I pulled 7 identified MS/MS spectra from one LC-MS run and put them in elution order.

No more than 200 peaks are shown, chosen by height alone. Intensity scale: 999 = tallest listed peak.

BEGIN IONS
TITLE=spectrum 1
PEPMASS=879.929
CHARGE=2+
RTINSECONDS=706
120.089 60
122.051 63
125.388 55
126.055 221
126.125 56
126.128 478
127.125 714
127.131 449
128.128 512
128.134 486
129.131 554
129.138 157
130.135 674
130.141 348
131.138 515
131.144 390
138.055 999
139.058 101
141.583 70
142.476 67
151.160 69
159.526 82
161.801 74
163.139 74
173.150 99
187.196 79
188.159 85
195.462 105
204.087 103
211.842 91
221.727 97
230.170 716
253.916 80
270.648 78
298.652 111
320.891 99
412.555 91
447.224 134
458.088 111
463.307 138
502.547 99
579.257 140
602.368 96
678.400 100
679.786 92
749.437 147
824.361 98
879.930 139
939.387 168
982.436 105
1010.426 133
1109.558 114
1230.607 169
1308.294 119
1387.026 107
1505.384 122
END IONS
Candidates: {"(+229.16)-GC(+57.02)C(+57.02)SSASAAQSSK(+229.16)": "90%"}
Marked peaks:
126.125 → tag reporter
126.128 → tag reporter
127.125 → tag reporter
127.131 → tag reporter
128.128 → tag reporter
128.134 → tag reporter
129.131 → tag reporter
129.138 → tag reporter
130.135 → tag reporter
130.141 → tag reporter
131.138 → tag reporter
131.144 → tag reporter
230.170 → intact tag
447.224 → b2
463.307 → y2
579.257 → a3
678.400 → y4
749.437 → y5
879.930 → p²⁺
939.387 → b7
982.436 → a8
1010.426 → b8

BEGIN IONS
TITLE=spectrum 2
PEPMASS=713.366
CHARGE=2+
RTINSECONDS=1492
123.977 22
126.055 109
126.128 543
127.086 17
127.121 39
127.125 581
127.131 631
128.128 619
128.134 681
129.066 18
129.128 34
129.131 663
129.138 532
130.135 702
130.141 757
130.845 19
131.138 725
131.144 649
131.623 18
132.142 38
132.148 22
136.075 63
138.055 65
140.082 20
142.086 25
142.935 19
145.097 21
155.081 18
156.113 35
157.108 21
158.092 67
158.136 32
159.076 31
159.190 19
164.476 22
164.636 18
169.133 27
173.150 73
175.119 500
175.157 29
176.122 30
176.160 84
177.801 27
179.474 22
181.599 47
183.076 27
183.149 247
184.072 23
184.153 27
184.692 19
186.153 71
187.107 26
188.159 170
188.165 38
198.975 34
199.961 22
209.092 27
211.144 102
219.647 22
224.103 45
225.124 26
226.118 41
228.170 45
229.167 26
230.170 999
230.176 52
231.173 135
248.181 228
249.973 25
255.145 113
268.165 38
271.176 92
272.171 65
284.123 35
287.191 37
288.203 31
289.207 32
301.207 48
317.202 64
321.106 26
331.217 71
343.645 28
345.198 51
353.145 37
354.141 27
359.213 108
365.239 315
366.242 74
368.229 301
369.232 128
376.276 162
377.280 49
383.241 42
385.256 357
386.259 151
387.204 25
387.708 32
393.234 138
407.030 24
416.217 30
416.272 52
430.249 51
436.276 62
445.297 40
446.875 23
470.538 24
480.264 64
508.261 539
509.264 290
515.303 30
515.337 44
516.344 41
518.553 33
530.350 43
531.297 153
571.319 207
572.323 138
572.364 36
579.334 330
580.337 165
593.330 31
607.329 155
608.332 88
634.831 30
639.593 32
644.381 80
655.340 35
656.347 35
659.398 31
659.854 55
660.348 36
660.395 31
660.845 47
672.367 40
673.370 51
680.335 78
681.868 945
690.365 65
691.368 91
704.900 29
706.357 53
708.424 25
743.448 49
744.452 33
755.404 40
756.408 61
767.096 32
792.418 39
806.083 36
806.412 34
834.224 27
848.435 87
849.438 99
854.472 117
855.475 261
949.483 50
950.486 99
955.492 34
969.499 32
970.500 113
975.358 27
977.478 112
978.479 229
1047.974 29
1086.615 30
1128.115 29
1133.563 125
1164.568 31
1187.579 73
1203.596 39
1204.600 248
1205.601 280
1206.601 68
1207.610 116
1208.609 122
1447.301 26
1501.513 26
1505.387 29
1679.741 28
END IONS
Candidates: {"(+229.16)-YDVM(+15.99)TGEPIR": "99%"}
Marked peaks:
126.128 → tag reporter
127.121 → tag reporter
127.125 → tag reporter
127.131 → tag reporter
128.128 → tag reporter
128.134 → tag reporter
129.128 → tag reporter
129.131 → tag reporter
129.138 → tag reporter
130.135 → tag reporter
130.141 → tag reporter
131.138 → tag reporter
131.144 → tag reporter
132.142 → tag reporter M+1
132.148 → tag reporter M+1
136.075 → Y immonium
157.108 → y1-H2O
158.092 → y1-NH3
175.119 → y1
176.122 → y1 M+1
230.170 → intact tag
231.173 → intact tag M+1
271.176 → y2-NH3
284.123 → internal-GEP
288.203 → y2
365.239 → a1
366.242 → a1 M+1
368.229 → y3-NH3
369.232 → y3-NH3 M+1
385.256 → y3
386.259 → y3 M+1
393.234 → b1
480.264 → a2
508.261 → b2
509.264 → b2 M+1
571.319 → y5
572.323 → y5 M+1
579.334 → a3
580.337 → a3 M+1
607.329 → b3
608.332 → b3 M+1
655.340 → y6-NH3
672.367 → y6
690.365 → b4-CH4SO
755.404 → y7-CH4SO
848.435 → b6-CH4SO
854.472 → y8-CH4SO
969.499 → y9-CH4SO
977.478 → b7-CH4SO

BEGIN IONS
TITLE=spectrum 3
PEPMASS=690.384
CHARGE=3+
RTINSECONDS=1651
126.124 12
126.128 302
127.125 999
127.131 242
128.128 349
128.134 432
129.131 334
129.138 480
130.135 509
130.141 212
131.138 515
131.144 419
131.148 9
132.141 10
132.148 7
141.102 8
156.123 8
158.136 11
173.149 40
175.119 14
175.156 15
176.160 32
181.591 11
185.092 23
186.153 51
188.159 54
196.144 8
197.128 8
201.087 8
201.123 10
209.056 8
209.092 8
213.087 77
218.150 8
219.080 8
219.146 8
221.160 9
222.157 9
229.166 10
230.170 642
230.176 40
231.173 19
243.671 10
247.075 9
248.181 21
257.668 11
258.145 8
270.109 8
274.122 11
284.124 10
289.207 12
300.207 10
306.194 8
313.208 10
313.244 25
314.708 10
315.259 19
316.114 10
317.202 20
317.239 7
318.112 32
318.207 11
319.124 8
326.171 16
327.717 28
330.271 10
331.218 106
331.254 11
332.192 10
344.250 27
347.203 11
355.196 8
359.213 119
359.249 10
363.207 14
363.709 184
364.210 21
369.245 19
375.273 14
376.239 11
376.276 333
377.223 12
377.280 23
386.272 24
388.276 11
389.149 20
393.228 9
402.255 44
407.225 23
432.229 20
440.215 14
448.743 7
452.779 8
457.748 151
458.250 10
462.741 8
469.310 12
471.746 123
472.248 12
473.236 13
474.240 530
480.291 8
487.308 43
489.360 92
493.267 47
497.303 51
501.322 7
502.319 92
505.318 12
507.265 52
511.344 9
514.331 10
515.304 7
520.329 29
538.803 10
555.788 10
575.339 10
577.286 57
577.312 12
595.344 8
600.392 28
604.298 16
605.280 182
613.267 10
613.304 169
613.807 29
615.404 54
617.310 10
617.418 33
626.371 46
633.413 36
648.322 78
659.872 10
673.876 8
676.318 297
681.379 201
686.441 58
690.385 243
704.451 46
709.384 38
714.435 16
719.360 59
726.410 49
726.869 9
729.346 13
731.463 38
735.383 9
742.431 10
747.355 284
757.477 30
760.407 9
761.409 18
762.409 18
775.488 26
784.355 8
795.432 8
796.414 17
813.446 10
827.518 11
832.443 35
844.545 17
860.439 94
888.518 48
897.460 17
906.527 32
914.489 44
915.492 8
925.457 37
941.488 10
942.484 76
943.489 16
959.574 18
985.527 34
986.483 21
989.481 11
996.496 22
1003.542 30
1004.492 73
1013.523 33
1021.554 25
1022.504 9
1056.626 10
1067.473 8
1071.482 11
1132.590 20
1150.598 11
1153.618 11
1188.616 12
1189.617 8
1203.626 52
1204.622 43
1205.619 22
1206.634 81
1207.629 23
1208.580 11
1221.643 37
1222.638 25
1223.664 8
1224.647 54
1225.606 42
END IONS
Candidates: {"(+229.16)-RQPDSEAPDLNQLK(+229.16)": "99%"}
Marked peaks:
126.124 → tag reporter
126.128 → tag reporter
127.125 → tag reporter
127.131 → tag reporter
128.128 → tag reporter
128.134 → tag reporter
129.131 → tag reporter
129.138 → tag reporter
130.135 → tag reporter
130.141 → tag reporter
131.138 → tag reporter
131.144 → tag reporter
131.148 → tag reporter
132.141 → tag reporter M+1
132.148 → tag reporter M+1
230.170 → intact tag
231.173 → intact tag M+1
257.668 → b2²⁺
284.124 → internal-APD
306.194 → b3²⁺
326.171 → internal-PDL
355.196 → b4-NH3²⁺
359.249 → y1-NH3
363.709 → b4²⁺
364.210 → b4²⁺ M+1
376.276 → y1
377.280 → y1 M+1
386.272 → b1
407.225 → b5²⁺
440.215 → internal-PDLN
462.741 → b6-H2O²⁺
471.746 → b6²⁺
472.248 → b6²⁺ M+1
480.291 → y6²⁺
489.360 → y2
497.303 → b2-NH3
507.265 → b7²⁺
514.331 → b2
555.788 → b8²⁺
600.392 → y3-NH3
604.298 → b9-H2O²⁺
613.304 → b9²⁺
613.807 → b9²⁺ M+1
617.418 → y3
690.385 → p³⁺
709.384 → b4-NH3
714.435 → y4-NH3
726.410 → b4
726.869 → b11²⁺
731.463 → y4
795.432 → b5-H2O
796.414 → b5-NH3
813.446 → b5
827.518 → y5-NH3
844.545 → y5
914.489 → a6
915.492 → a6 M+1
925.457 → b6-NH3
942.484 → b6
943.489 → b6 M+1
959.574 → y6
985.527 → a7
996.496 → b7-NH3
1013.523 → b7
1056.626 → y7
1208.580 → b9-NH3
1225.606 → b9

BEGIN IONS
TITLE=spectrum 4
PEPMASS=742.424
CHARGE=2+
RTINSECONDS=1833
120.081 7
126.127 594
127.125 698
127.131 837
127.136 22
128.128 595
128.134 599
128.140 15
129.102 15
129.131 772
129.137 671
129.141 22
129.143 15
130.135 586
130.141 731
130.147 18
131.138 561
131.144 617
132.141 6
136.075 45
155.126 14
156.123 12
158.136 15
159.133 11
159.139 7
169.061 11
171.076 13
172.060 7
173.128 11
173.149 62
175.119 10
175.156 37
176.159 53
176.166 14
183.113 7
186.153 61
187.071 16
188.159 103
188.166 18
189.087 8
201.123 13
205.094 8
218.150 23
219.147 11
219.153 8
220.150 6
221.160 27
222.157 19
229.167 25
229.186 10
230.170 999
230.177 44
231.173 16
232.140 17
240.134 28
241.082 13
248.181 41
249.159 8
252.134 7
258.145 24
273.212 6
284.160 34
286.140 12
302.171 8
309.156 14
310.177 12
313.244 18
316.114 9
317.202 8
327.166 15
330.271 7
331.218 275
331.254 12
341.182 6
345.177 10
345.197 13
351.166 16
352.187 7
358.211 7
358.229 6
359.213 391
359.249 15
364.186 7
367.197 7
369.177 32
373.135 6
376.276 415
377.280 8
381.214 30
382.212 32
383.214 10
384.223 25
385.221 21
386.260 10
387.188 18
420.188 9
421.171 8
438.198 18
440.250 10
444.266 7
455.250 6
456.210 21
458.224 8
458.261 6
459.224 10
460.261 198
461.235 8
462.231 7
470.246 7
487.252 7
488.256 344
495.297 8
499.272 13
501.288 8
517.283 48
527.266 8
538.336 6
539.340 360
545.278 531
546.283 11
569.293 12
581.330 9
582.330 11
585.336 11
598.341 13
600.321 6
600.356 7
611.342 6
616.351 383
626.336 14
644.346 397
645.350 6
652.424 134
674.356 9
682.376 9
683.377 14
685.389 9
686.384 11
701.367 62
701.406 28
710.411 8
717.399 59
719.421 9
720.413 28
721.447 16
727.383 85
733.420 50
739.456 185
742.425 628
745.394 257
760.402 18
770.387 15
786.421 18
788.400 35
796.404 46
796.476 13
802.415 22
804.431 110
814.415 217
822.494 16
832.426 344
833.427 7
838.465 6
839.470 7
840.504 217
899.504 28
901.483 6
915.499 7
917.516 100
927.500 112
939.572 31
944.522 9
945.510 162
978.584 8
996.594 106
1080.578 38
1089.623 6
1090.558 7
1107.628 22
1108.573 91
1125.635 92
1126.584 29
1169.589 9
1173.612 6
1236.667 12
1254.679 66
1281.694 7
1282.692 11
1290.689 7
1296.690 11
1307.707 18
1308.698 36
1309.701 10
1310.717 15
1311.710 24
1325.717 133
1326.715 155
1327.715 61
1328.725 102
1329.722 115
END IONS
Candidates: {"(+229.16)-EEGVTSLYK(+229.16)": "99%"}
Marked peaks:
126.127 → tag reporter
127.125 → tag reporter
127.131 → tag reporter
127.136 → tag reporter
128.128 → tag reporter
128.134 → tag reporter
128.140 → tag reporter
129.131 → tag reporter
129.137 → tag reporter
129.141 → tag reporter
129.143 → tag reporter
130.135 → tag reporter
130.141 → tag reporter
130.147 → tag reporter
131.138 → tag reporter
131.144 → tag reporter
132.141 → tag reporter M+1
136.075 → Y immonium
169.061 → internal-EG-H2O
171.076 → internal-TS-H2O
173.128 → internal-VT-CO
183.113 → internal-VT-H2O
187.071 → internal-EG
189.087 → internal-TS
201.123 → internal-VT
230.170 → intact tag
231.173 → intact tag M+1
240.134 → internal-GVT-H2O
258.145 → internal-GVT
284.160 → internal-TSL-H2O
286.140 → internal-EGV
302.171 → internal-TSL
331.218 → a1
345.177 → internal-GVTS
359.213 → b1
359.249 → y1-NH3
364.186 → internal-SLY
376.276 → y1
377.280 → y1 M+1
387.188 → internal-EGVT
460.261 → a2
470.246 → b2-H2O
488.256 → b2
517.283 → a3
527.266 → b3-H2O
539.340 → y2
545.278 → b3
546.283 → b3 M+1
616.351 → a4
626.336 → b4-H2O
644.346 → b4
645.350 → b4 M+1
652.424 → y3
717.399 → a5
721.447 → y4-H2O
727.383 → b5-H2O
733.420 → p-H2O²⁺
739.456 → y4
742.425 → p²⁺
745.394 → b5
804.431 → a6
814.415 → b6-H2O
822.494 → y5-H2O
832.426 → b6
833.427 → b6 M+1
840.504 → y5
917.516 → a7
927.500 → b7-H2O
939.572 → y6
945.510 → b7
978.584 → y7-H2O
996.594 → y7
1080.578 → a8
1090.558 → b8-H2O
1107.628 → y8-H2O
1108.573 → b8
1125.635 → y8

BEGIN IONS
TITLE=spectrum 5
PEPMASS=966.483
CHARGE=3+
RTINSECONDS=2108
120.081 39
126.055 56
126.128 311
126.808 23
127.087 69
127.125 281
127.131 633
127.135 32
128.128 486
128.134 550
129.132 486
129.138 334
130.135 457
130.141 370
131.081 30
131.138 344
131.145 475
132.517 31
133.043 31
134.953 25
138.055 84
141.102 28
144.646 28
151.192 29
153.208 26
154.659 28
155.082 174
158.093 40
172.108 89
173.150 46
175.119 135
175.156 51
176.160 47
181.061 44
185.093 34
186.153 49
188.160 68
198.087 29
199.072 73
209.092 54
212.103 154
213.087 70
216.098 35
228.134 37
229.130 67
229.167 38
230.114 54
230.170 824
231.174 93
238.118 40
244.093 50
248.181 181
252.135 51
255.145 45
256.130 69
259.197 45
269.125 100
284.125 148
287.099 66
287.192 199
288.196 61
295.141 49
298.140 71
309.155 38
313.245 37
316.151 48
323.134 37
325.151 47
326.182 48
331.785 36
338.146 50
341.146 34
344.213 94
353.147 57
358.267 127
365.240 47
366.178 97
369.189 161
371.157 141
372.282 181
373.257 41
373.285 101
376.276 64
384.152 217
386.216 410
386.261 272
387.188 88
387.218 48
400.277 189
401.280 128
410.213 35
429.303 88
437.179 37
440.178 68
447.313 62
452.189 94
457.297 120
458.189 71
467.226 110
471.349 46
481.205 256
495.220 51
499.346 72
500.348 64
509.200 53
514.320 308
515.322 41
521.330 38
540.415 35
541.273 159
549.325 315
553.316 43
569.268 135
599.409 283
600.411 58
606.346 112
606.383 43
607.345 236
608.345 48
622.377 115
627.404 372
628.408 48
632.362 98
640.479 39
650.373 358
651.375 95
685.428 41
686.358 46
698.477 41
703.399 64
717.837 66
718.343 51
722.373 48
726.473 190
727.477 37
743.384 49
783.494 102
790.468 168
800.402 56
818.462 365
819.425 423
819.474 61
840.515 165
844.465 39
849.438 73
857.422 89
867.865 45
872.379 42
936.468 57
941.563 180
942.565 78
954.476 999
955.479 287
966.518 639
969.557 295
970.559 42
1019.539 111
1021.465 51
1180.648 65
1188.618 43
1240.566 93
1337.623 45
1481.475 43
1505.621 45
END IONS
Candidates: {"(+229.16)-GGLGLVGGEPGGPGEPPGGGDPGGGSGGVPGGR": "99%"}
Marked peaks:
126.128 → tag reporter
127.125 → tag reporter
127.131 → tag reporter
127.135 → tag reporter
128.128 → tag reporter
128.134 → tag reporter
129.132 → tag reporter
129.138 → tag reporter
130.135 → tag reporter
130.141 → tag reporter
131.138 → tag reporter
131.145 → tag reporter
158.093 → y1-NH3
175.119 → y1
212.103 → internal-PGG
228.134 → internal-GLG
230.170 → intact tag
231.174 → intact tag M+1
244.093 → internal-GGE
252.135 → internal-PPG
259.197 → a1
269.125 → internal-GGPG
284.125 → internal-GEP
287.099 → internal-GGGD
287.192 → b1
288.196 → b1 M+1
309.155 → internal-PGGP
341.146 → internal-GGEP
344.213 → b2
366.178 → internal-PGGPG
369.189 → y4-NH3
384.152 → internal-PGGGD
386.216 → y4
387.218 → y4 M+1
429.303 → a3
457.297 → b3
481.205 → internal-PPGGGD
495.220 → internal-PGGPGE
514.320 → b4
515.322 → b4 M+1
599.409 → a5
600.411 → a5 M+1
627.404 → b5
628.408 → b5 M+1
686.358 → y8
698.477 → a6
717.837 → y18²⁺
718.343 → y18²⁺ M+1
726.473 → b6
727.477 → b6 M+1
743.384 → y9
783.494 → b7
800.402 → y10
840.515 → b8
857.422 → y11
936.468 → y12-H2O
941.563 → a9
942.565 → a9 M+1
954.476 → y12
955.479 → y12 M+1
969.557 → b9
970.559 → b9 M+1
1180.648 → b12
1240.566 → y16
1337.623 → y17

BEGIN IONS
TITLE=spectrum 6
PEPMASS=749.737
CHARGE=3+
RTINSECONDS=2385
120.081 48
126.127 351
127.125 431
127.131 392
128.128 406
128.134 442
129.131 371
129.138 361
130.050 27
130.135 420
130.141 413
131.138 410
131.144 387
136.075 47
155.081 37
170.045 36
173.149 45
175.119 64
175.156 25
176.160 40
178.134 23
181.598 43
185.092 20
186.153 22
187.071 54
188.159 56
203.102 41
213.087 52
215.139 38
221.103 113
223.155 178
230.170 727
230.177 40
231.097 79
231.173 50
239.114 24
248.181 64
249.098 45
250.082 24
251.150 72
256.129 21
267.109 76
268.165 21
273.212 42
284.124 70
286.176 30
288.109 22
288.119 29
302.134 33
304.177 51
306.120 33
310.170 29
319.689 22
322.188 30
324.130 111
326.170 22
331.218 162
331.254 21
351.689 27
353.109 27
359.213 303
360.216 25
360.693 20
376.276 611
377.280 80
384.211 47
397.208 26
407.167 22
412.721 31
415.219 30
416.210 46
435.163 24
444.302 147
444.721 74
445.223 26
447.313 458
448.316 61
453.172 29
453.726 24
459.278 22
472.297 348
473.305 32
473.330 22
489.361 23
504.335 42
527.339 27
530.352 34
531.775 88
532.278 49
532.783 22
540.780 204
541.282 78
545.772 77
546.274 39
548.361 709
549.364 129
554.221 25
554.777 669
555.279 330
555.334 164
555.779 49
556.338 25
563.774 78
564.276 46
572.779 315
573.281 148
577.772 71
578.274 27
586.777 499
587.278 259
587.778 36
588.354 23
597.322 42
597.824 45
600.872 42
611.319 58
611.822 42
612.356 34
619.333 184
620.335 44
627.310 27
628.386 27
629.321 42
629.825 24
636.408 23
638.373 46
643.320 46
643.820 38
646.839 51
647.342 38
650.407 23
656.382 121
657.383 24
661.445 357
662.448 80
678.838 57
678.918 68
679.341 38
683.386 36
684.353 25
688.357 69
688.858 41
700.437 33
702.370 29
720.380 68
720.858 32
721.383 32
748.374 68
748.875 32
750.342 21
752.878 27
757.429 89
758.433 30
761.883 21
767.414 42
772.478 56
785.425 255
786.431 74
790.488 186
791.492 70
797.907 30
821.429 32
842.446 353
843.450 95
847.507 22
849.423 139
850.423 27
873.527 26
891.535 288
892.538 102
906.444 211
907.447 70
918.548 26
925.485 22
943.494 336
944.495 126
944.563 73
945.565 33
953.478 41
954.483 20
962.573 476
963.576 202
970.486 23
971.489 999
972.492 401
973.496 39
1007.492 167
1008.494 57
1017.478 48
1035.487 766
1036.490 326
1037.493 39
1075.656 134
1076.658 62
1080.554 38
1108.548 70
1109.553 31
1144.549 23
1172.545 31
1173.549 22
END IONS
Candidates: {"(+229.16)-ELM(+15.99)TEGEHIATEITAK(+229.16)": "99%"}
Marked peaks:
126.127 → tag reporter
127.125 → tag reporter
127.131 → tag reporter
128.128 → tag reporter
128.134 → tag reporter
129.131 → tag reporter
129.138 → tag reporter
130.135 → tag reporter
130.141 → tag reporter
131.138 → tag reporter
131.144 → tag reporter
187.071 → internal-EG
203.102 → internal-TE-CO
213.087 → internal-TE-H2O
215.139 → internal-IT
223.155 → internal-HI-CO
230.170 → intact tag
231.097 → internal-TE
231.173 → intact tag M+1
239.114 → internal-EH-CO
249.098 → internal-EH-H2O
251.150 → internal-HI
267.109 → internal-EH
268.165 → internal-IAT-H2O
284.124 → internal-ATE-H2O
286.176 → internal-IAT
288.119 → internal-TEG
302.134 → internal-ATE
306.120 → internal-GEH-H2O
322.188 → internal-HIA
324.130 → internal-GEH
331.218 → a1
359.213 → b1
360.216 → b1 M+1
376.276 → y1
377.280 → y1 M+1
415.219 → internal-IATE
444.302 → a2
447.313 → y2
448.316 → y2 M+1
453.172 → internal-EGEH
472.297 → b2
473.305 → b2 M+1
530.352 → y3-H2O
548.361 → y3
549.364 → y3 M+1
555.334 → b3-CH4SO
556.338 → b3-CH4SO M+1
577.772 → b8-H2O²⁺
578.274 → b8-H2O²⁺ M+1
586.777 → b8²⁺
587.278 → b8²⁺ M+1
587.778 → b8²⁺ M+2
619.333 → b3
620.335 → b3 M+1
643.320 → b9²⁺
643.820 → b9²⁺ M+1
656.382 → b4-CH4SO
657.383 → b4-CH4SO M+1
661.445 → y4
662.448 → y4 M+1
678.838 → b10²⁺
679.341 → b10²⁺ M+1
702.370 → b4-H2O
720.380 → b4
721.383 → b4 M+1
772.478 → y5-H2O
785.425 → b5-CH4SO
786.431 → b5-CH4SO M+1
790.488 → y5
791.492 → y5 M+1
821.429 → a5
842.446 → b6-CH4SO
843.450 → b6-CH4SO M+1
849.423 → b5
850.423 → b5 M+1
873.527 → y6-H2O
891.535 → y6
892.538 → y6 M+1
906.444 → b6
907.447 → b6 M+1
944.563 → y7-H2O
945.565 → y7-H2O M+1
962.573 → y7
963.576 → y7 M+1
971.489 → b7-CH4SO
972.492 → b7-CH4SO M+1
973.496 → b7-CH4SO M+2
1007.492 → a7
1008.494 → a7 M+1
1017.478 → b7-H2O
1035.487 → b7
1036.490 → b7 M+1
1037.493 → b7 M+2
1075.656 → y8
1076.658 → y8 M+1
1108.548 → b8-CH4SO
1109.553 → b8-CH4SO M+1
1144.549 → a8
1172.545 → b8
1173.549 → b8 M+1

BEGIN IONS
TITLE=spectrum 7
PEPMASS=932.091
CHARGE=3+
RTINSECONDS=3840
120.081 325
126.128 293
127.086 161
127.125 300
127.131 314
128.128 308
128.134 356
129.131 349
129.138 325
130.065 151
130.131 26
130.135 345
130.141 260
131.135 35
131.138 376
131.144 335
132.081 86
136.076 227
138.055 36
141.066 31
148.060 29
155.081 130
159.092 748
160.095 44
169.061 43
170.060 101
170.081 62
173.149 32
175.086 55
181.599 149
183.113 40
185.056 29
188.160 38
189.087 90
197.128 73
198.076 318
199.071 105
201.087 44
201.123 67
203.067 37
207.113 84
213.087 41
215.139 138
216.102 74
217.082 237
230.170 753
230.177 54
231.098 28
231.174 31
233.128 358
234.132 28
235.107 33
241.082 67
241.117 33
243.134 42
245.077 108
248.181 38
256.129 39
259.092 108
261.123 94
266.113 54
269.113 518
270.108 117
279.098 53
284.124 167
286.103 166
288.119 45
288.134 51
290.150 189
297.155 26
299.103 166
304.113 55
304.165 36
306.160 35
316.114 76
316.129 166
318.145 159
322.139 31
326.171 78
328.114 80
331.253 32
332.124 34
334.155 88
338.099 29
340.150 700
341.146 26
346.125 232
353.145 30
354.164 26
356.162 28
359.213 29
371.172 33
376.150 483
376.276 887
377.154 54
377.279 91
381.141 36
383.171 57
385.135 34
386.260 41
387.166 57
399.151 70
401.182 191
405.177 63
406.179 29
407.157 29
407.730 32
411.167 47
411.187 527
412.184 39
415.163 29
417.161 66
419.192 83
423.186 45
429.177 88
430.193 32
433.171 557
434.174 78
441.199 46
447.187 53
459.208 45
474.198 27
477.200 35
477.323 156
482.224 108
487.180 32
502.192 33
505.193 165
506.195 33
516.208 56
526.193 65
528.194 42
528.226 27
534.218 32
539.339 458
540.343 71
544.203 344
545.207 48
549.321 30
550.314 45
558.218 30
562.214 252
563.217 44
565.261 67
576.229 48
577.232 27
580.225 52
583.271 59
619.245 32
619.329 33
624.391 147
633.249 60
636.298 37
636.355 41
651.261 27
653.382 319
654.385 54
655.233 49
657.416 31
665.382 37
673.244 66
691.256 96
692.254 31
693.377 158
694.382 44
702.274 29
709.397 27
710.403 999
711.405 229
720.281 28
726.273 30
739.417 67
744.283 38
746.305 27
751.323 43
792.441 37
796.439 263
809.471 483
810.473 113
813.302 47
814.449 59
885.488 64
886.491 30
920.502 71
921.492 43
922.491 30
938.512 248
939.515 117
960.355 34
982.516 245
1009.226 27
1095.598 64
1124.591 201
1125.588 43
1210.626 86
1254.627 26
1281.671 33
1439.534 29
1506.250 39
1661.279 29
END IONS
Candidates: {"(+42.01)-SGPYDEASEEITDSFWEVGNYK(+229.16)": "99%"}
Marked peaks:
120.081 → F immonium
126.128 → tag reporter
127.125 → tag reporter
127.131 → tag reporter
128.128 → tag reporter
128.134 → tag reporter
129.131 → tag reporter
129.138 → tag reporter
130.131 → tag reporter
130.135 → tag reporter
130.141 → tag reporter
131.135 → tag reporter
131.138 → tag reporter
131.144 → tag reporter
136.076 → Y immonium
159.092 → W immonium
160.095 → W immonium M+1
169.061 → b2-H2O
230.170 → intact tag
231.174 → intact tag M+1
256.129 → a3
266.113 → b3-H2O
270.108 → internal-EAS-H2O
284.124 → b3
286.103 → internal-TDS-H2O
288.119 → internal-EAS
304.113 → internal-TDS
316.114 → internal-DEA
318.145 → internal-GPY
328.114 → internal-SEE-H2O
346.125 → internal-SEE
376.150 → internal-PYD
376.276 → y1
377.154 → internal-PYD M+1
377.279 → y1 M+1
417.161 → internal-EASE
419.192 → a4
429.177 → b4-H2O
433.171 → internal-GPYD
434.174 → internal-GPYD M+1
447.187 → b4
459.208 → internal-SEEI
505.193 → internal-PYDE
506.195 → internal-PYDE M+1
534.218 → a5
539.339 → y2
540.343 → y2 M+1
544.203 → b5-H2O
545.207 → b5-H2O M+1
562.214 → b5
563.217 → b5 M+1
576.229 → internal-PYDEA
577.232 → internal-PYDEA M+1
636.355 → y3-NH3
653.382 → y3
654.385 → y3 M+1
673.244 → b6-H2O
691.256 → b6
692.254 → b6 M+1
693.377 → y4-NH3
694.382 → y4-NH3 M+1
710.403 → y4
711.405 → y4 M+1
744.283 → b7-H2O
792.441 → y5-NH3
809.471 → y5
810.473 → y5 M+1
920.502 → y6-H2O
921.492 → y6-NH3
922.491 → y6-NH3 M+1
938.512 → y6
939.515 → y6 M+1
960.355 → b9-H2O
1124.591 → y7
1125.588 → y7 M+1
1254.627 → y8-NH3

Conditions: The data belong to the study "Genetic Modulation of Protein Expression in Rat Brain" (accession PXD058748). Sampled organism(s): Rattus norvegicus. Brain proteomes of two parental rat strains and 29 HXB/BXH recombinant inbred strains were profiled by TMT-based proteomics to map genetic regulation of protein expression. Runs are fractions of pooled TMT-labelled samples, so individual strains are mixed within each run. Experimental condition: material: whole brain. Proteolysis: trypsin. The spectra come from Orbitrap Fusion, and fragmentation was by HCD.